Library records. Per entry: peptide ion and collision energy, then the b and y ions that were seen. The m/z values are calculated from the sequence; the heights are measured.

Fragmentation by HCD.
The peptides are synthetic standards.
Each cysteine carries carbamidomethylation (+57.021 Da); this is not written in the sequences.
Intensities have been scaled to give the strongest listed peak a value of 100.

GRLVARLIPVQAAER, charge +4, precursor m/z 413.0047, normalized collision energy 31
BEGIN PEAKS
  175.119 <15> [y(1)]
  214.130 <1> [b(2)]
  223.622 <1> [y(4) 2+]
  256.173 <1> [b(7) 3+]
  304.162 <4> [y(2)]
  327.214 <5> [b(3)]
  375.199 <13> [y(3)]
  383.756 <18> [b(7) 2+]
  440.298 <100> [b(8) 2+]
  446.236 <37> [y(4)]
  488.824 <5> [b(9) 2+]
  538.359 <38> [b(10) 2+]
  574.294 <17> [y(5)]
  602.388 <8> [b(11) 2+]
END PEAKS

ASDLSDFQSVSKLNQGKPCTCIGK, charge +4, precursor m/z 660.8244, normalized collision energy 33
BEGIN PEAKS
  147.113 <11> [y(1)]
  159.076 <43> [b(2)]
  159.113 <7> [y(3) 2+]
  204.134 <28> [y(2)]
  274.103 <81> [b(3)]
  317.218 <9> [y(3)]
  387.187 <8> [b(4)]
  418.194 <17> [y(7) 2+]
  474.219 <4> [b(5)]
  477.249 <8> [y(4)]
  482.241 <3> [y(8) 2+]
  501.931 <1> [y(13) 3+]
  510.752 <4> [y(9) 2+]
  530.941 <3> [y(14) 3+]
  563.964 <2> [y(15) 3+]
  574.781 <4> [y(10) 2+]
  589.246 <1> [b(6)]
  592.975 <7> [y(16) 3+]
  631.803 <8> [y(11) 2+]
  635.661 <8> [y(17) 3+]
  684.684 <23> [y(18) 3+]
  688.345 <13> [y(12) 2+]
  723.026 <19> [y(19) 3+]
  738.327 <5> [y(6)]
  752.037 <60> [y(20) 3+]
  789.731 <17> [y(21) 3+]
  795.908 <43> [y(14) 2+]
  828.074 <14> [y(22) 3+]
  835.380 <100> [y(7)]
  845.442 <19> [y(15) 2+]
  857.084 <5> [y(23) 3+]
  888.958 <64> [y(16) 2+]
  952.988 <17> [y(17) 2+]
  963.475 <4> [y(8)]
  1020.497 <13> [y(9)]
  1026.522 <12> [y(18) 2+]
  1084.035 <7> [y(19) 2+]
  1127.551 <14> [y(20) 2+]
  1148.555 <2> [y(10)]
  1262.598 <6> [y(11)]
  1375.682 <3> [y(12)]
  1590.809 <2> [y(14)]
END PEAKS

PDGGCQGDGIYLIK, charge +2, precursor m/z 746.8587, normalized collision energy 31
BEGIN PEAKS
  147.113 <94> [y(1)]
  213.087 <55> [b(2)]
  260.197 <86> [y(2)]
  270.108 <38> [b(3)]
  327.130 <31> [b(4)]
  373.281 <51> [y(3)]
  487.161 <35> [b(5)]
  536.344 <59> [y(4)]
  583.797 <4> [y(10) 2+]
  615.219 <30> [b(6)]
  649.428 <10> [y(5)]
  672.241 <10> [b(7)]
  698.332 <3> [y(13) 2+]
  706.450 <70> [y(6)]
  787.268 <48> [b(8)]
  821.477 <26> [y(7)]
  844.289 <43> [b(9)]
  878.498 <93> [y(8)]
  957.373 <100> [b(10)]
  1006.557 <34> [y(9)]
  1120.436 <82> [b(11)]
  1166.587 <18> [y(10)]
  1223.609 <14> [y(11)]
  1233.521 <42> [b(12)]
  1280.630 <51> [y(12)]
  1346.604 <4> [b(13)]
  1395.657 <39> [y(13)]
END PEAKS

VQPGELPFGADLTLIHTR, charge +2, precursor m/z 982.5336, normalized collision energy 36
BEGIN PEAKS
  175.119 <9> [y(1)]
  228.134 <8> [b(2)]
  413.226 <15> [y(3)]
  670.870 <6> [y(12) 2+]
  740.441 <11> [y(6)]
  853.525 <29> [y(7)]
  1096.611 <17> [y(10)]
  1243.679 <15> [y(11)]
  1340.732 <100> [y(12)]
  1453.816 <12> [y(13)]
  1736.933 <12> [y(16)]
END PEAKS

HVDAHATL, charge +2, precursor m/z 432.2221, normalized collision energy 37
BEGIN PEAKS
  132.102 <8> [y(1)]
  233.150 <13> [y(2)]
  237.135 <21> [b(2)]
  280.632 <100> [b(5) 2+]
  316.151 <10> [b(6) 2+]
  352.162 <23> [b(3)]
  366.675 <4> [b(7) 2+]
  423.199 <93> [b(4)]
  441.246 <2> [y(4)]
  512.283 <1> [y(5)]
  560.258 <16> [b(5)]
  627.310 <1> [y(6)]
  631.295 <2> [b(6)]
  726.378 <1> [y(7)]
END PEAKS

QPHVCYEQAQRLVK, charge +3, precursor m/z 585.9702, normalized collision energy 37
BEGIN PEAKS
  147.113 <74> [y(1)]
  226.119 <8> [b(2)]
  246.181 <12> [y(2)]
  322.216 <2> [y(5) 2+]
  357.735 <6> [y(6) 2+]
  359.265 <5> [y(3)]
  363.178 <4> [b(3)]
  421.764 <5> [y(7) 2+]
  457.695 <3> [b(7) 2+]
  462.246 <9> [b(4)]
  486.285 <2> [y(8) 2+]
  515.366 <15> [y(4)]
  567.817 <10> [y(9) 2+]
  622.277 <6> [b(5)]
  643.425 <48> [y(5)]
  647.832 <19> [y(10) 2+]
  714.462 <100> [y(6)]
  765.896 <26> [y(12) 2+]
  805.399 <4> [b(13) 2+]
  842.521 <58> [y(7)]
  914.383 <7> [b(7)]
  971.563 <26> [y(8)]
  1134.627 <11> [y(9)]
  1294.657 <23> [y(10)]
  1393.726 <8> [y(11)]
END PEAKS

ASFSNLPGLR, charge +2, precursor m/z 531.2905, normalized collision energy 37
BEGIN PEAKS
  159.076 <9> [b(2)]
  175.119 <18> [y(1)]
  278.184 <1> [y(5) 2+]
  288.203 <2> [y(2)]
  306.145 <1> [b(3)]
  345.224 <6> [y(3)]
  393.177 <1> [b(4)]
  442.277 <100> [y(4)]
  507.220 <1> [b(5)]
  555.361 <21> [y(5)]
  620.304 <1> [b(6)]
  669.404 <30> [y(6)]
  756.436 <64> [y(7)]
  903.505 <17> [y(8)]
  990.537 <2> [y(9)]
END PEAKS

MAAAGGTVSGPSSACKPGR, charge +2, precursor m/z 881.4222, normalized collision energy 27
BEGIN PEAKS
  203.085 <5> [b(2)]
  274.122 <23> [b(3)]
  329.193 <69> [y(3)]
  345.159 <3> [b(4)]
  457.288 <11> [y(4)]
  459.202 <9> [b(6)]
  560.250 <4> [b(7)]
  617.319 <10> [y(5)]
  652.325 <4> [y(13) 2+]
  659.318 <12> [b(8)]
  680.836 <16> [y(14) 2+]
  709.346 <29> [y(15) 2+]
  744.865 <53> [y(16) 2+]
  746.350 <11> [b(9)]
  775.388 <9> [y(7)]
  780.383 <56> [y(17) 2+]
  815.902 <13> [y(18) 2+]
  959.473 <42> [y(9)]
  1016.494 <57> [y(10)]
  1103.526 <100> [y(11)]
  1202.595 <38> [y(12)]
  1303.642 <9> [y(13)]
  1305.556 <4> [b(15)]
  1360.664 <16> [y(14)]
  1417.685 <26> [y(15)]
  1433.651 <18> [b(16)]
  1488.722 <4> [y(16)]
END PEAKS

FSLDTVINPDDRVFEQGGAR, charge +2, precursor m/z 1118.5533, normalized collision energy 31
BEGIN PEAKS
  175.119 <15> [y(1)]
  235.108 <5> [b(2)]
  303.178 <2> [y(3)]
  360.199 <6> [y(4)]
  463.219 <8> [b(4)]
  488.258 <24> [y(5)]
  564.266 <6> [b(5)]
  567.786 <38> [y(10) 2+]
  663.335 <9> [b(6)]
  673.826 <13> [y(12) 2+]
  730.847 <7> [y(13) 2+]
  764.369 <5> [y(7)]
  776.419 <4> [b(7)]
  787.390 <7> [y(14) 2+]
  836.924 <6> [y(15) 2+]
  863.437 <11> [y(8)]
  887.448 <100> [y(16) 2+]
  890.462 <3> [b(8)]
  944.961 <3> [y(17) 2+]
  1001.503 <2> [y(18) 2+]
  1019.538 <25> [y(9)]
  1031.497 <2> [b(19) 2+]
  1102.542 <4> [b(10)]
  1134.565 <15> [y(10)]
  1217.568 <3> [b(11)]
  1346.645 <3> [y(12)]
  1373.670 <3> [b(12)]
  1748.849 <7> [b(15)]
END PEAKS